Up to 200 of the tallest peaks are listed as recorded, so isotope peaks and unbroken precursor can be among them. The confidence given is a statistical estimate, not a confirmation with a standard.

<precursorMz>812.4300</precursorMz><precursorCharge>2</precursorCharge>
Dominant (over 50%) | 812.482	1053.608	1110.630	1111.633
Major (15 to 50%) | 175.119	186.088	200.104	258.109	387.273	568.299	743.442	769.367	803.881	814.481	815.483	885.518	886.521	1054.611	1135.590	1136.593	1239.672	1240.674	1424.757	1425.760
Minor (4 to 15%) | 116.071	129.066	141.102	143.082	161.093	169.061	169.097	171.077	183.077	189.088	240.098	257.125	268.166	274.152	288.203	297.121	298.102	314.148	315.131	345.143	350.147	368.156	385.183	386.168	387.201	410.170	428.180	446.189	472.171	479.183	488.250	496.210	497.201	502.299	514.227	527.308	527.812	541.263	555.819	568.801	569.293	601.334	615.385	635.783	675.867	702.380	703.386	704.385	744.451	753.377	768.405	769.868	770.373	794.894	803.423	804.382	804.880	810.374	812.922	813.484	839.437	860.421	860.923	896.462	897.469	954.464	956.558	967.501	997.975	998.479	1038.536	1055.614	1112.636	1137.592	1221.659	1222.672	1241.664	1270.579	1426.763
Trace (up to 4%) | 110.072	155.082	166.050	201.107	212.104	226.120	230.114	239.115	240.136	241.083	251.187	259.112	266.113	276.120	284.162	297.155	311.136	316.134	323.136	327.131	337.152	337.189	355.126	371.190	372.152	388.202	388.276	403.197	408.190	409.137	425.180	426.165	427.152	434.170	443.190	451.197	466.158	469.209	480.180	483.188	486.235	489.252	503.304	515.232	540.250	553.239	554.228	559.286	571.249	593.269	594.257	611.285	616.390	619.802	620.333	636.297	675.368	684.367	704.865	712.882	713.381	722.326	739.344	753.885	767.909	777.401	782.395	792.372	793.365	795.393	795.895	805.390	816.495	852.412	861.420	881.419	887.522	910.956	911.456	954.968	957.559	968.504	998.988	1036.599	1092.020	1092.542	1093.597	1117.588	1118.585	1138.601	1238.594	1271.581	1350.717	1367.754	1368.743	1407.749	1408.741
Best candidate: AQGQEGPAAAQLDVLR [0.99]
PTMs: none; Error: +4.8 ppm; Protein match: Guanine nucleotide exchange factor for Rab-3A (RAB3IL1, Q8TBN0); Position in protein: 48-63; Taxon: Homo sapiens; Observed mass: 1622.845 Da; Order not shown by the fragments: A1-Q2
Ions assigned: 175.119: y1, 288.203: y2, 387.273: y3, 502.299: y4, 615.385: y5, 743.442: y6, 814.481: y7, 885.518: y8, 956.558: y9, 1053.608: y10, 527.308: y10²⁺, 1110.630: y11, 555.819: y11²⁺, 1239.672: y12, 684.367: y13²⁺, 1424.757: y14, 712.882: y14²⁺, 200.104: b2, 257.125: b3, 385.183: b4, 514.227: b5, 571.249: b6, 739.344: b8, 810.374: b9, 881.419: b10, 1093.597: y11-NH3, 1221.659: y12-H2O, 1350.717: y13-NH3, 675.368: y13-H2O²⁺, 767.909: y15-H2O²⁺, 183.077: b2-NH3, 239.115: b3-H2O, 240.098: b3-NH3, 368.156: b4-NH3, 497.201: b5-NH3, 553.239: b6-H2O, 554.228: b6-NH3, 792.372: b9-H2O, 486.235: a5, 803.423: precursor-H2O²⁺, 141.102: PA-CO internal, 143.082: AA internal, 155.082: GP internal, 169.097: PA internal, 186.088: QG internal, 226.120: GPA internal, 230.114: QE-CO internal, 240.136: PAA internal, 258.109: QE internal, 297.121: GQE-H2O internal, 297.155: GPAA internal, 314.148: QGQ internal, 315.131: GQE internal, 372.152: GQEG internal, 443.190: QGQE internal, 201.107: b2 iso1, 259.112: QE internal iso1, 316.134: GQE internal iso1, 388.276: y3 iso1, 503.304: y4 iso1, 515.232: b5 iso1, 527.812: y10²⁺ iso1, 616.390: y5 iso1, 713.381: y14²⁺ iso1, 744.451: y6 iso1, 768.405: y15-H2O²⁺ iso1, 815.483: y7 iso1, 886.521: y8 iso1, 887.522: y8 iso2, 957.559: y9 iso1, 1054.611: y10 iso1, 1055.614: y10 iso2, 1111.633: y11 iso1, 1112.636: y11 iso2, 1222.672: y12-H2O iso1, 1240.674: y12 iso1, 1425.760: y14 iso1, 1426.763: y14 iso2

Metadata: The sample was prepared from Homo sapiens. Peptides were fragmented with HCD.